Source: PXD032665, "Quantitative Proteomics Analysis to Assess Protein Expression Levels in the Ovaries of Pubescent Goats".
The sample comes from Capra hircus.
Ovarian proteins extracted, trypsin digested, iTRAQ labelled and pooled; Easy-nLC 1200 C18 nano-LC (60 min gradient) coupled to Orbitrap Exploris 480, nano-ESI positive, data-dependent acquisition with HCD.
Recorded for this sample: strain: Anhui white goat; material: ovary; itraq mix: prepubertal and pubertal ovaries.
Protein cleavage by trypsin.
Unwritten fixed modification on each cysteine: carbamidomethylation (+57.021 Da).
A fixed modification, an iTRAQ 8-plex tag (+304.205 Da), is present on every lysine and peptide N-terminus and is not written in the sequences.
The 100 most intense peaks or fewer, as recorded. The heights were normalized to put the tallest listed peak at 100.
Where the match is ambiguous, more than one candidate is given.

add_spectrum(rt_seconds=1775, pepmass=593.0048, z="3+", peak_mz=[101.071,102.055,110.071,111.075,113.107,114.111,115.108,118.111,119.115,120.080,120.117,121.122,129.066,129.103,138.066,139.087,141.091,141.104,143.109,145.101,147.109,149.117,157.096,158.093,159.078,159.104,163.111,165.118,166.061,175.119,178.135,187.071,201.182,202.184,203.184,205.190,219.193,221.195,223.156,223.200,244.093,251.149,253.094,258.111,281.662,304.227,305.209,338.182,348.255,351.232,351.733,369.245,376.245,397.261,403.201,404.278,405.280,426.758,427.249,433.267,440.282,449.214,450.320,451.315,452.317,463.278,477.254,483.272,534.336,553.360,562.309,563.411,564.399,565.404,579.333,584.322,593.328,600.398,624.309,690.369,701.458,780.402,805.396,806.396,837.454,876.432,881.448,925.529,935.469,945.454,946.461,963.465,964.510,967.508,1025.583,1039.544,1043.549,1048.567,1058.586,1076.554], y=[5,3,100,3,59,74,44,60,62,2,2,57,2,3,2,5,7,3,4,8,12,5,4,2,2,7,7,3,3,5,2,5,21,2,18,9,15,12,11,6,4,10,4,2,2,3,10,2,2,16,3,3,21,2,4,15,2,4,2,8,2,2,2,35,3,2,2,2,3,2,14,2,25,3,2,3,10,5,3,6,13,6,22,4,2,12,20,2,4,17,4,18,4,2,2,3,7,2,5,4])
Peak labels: y1 +K (451.315); y2 +L (564.399); y3 +H (701.458); y3^2+ (351.232); b1 +A (376.245); b2 +G (433.267); b3 +E (562.309); b4 +Q (690.369); b5 +D (805.396); b6 +A (876.432); b7 +S (963.465); b8 +I (1076.554); b7-H2O (945.454); a1 (348.255); a7 (935.469); int GE (187.071); int IH-CO (223.156); int QD (244.093); int IH (251.149); int SIH (338.182); Imm-Q (101.071); Imm-E (102.055); Imm-H (110.071); tag ion (305.209); reporter ion (113.107); reporter ion (114.111); reporter ion (115.108); reporter ion (118.111); reporter ion (119.115); reporter ion (120.117); reporter ion (121.122); Imm-H iso1 (111.075); y3^2+ iso1 (351.733); y1 iso1 (452.317); y2 iso1 (565.404); b5 iso1 (806.396); b7-H2O iso1 (946.461)
Peptide candidates:
#1 AGEQDASIHLK - 99%
Mods: only the fixed ones
Monoisotopic mass: 1775.9991 Da
Precursor mass error: -3.7 ppm
Intensity explained: 71%
Bonds covered: 10 of 10
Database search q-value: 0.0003
Measured neutral mass: 1775.993 Da
Residues the ladder does not order: none